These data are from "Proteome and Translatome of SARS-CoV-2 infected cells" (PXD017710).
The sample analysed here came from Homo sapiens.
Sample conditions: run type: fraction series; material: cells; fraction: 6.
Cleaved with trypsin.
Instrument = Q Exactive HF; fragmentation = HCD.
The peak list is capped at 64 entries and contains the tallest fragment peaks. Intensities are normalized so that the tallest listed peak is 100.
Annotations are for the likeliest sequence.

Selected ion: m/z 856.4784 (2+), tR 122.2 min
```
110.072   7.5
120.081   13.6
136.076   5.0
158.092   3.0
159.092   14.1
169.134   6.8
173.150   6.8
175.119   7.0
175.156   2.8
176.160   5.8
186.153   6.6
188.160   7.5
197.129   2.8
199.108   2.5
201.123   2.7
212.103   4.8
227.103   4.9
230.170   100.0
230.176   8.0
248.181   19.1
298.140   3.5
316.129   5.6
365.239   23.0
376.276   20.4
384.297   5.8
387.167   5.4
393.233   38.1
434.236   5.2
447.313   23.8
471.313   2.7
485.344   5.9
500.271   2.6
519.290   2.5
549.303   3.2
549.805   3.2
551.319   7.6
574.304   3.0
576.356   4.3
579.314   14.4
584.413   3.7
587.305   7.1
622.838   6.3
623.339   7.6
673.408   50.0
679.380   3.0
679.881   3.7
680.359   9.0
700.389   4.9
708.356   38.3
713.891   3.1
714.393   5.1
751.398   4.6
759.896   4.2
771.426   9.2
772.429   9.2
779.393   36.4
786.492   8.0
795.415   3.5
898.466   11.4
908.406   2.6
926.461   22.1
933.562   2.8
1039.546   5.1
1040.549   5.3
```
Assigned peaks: [(376.28, "y1"), (447.31, "y2"), (576.36, "y3"), (673.41, "y4"), (786.49, "y5"), (933.56, "y6"), (393.23, "b1"), (579.31, "b2"), (708.36, "b3"), (779.39, "b4"), (926.46, "b5"), (1039.55, "b6"), (365.24, "a1"), (551.32, "a2"), (680.36, "a3"), (751.40, "a4"), (898.47, "a5"), (199.11, "int(PE-CO)"), (227.10, "int(PE)"), (298.14, "int(PEA)"), (316.13, "int(WE)"), (387.17, "int(WEA)"), (120.08, "imm F"), (136.08, "imm Y"), (159.09, "imm W"), (230.17, "tag ion"), (1040.55, "b6 iso1")]
First choice: (tmt)-YWEAFLPEAK(tmt)
Estimated probability: 0.99
Molecular formula: C78[13C]8H124N14[15N]2O20; Theoretical neutral mass: 1710.9387 Da; Precursor error: +2.1 ppm; Order not fixed by the main ion series: none